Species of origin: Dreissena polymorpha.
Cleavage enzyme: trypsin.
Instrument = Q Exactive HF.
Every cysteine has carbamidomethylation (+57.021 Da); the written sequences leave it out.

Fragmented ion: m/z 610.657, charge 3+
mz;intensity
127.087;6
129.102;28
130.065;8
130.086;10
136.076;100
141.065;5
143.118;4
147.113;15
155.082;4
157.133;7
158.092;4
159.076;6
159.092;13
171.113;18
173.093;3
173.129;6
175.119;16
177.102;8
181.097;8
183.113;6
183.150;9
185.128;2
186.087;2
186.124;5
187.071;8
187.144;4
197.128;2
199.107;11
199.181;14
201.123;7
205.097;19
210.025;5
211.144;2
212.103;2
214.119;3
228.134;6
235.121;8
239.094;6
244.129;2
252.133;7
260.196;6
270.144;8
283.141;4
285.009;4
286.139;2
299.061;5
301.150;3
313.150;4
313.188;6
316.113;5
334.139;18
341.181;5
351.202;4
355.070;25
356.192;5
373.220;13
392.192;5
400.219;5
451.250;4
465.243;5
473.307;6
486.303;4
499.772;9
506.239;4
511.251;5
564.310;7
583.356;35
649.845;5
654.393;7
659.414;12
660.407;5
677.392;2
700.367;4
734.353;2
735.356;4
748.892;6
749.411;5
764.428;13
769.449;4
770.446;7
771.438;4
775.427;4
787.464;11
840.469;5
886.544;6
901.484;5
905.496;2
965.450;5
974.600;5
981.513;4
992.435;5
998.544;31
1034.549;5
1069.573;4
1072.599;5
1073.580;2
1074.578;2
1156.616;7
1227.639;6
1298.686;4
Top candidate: IGYPTAASAPHSIVNGFK, 99%
Molecular formula: C84H128N22O24; Calculated monoisotopic mass: 1828.9472 Da; Cleavages seen: 15 of 17; Measured neutral mass: 1828.949 Da; Stretches of unproven order: I1-G2, G16-F17
Matched peaks: 129.102 = y1-H2O, 130.086 = y1-NH3, 136.076 = Y immonium, 143.118 = a2, 147.113 = y1, 171.113 = b2, 244.129 = internal-TAA, 252.133 = internal-PTA-H2O, 270.144 = internal-PTA, 301.150 = internal-AASA, 341.181 = internal-PTAA, 351.202 = y3, 451.250 = y8²⁺, 465.243 = y4, 499.772 = y9²⁺, 564.310 = y5, 649.845 = y13²⁺, 677.392 = y6, 700.367 = y14²⁺, 748.892 = y15²⁺, 764.428 = y7, 901.484 = y8, 981.513 = y9-NH3, 998.544 = y9, 1069.573 = y10, 1156.616 = y11, 1227.639 = y12, 1298.686 = y13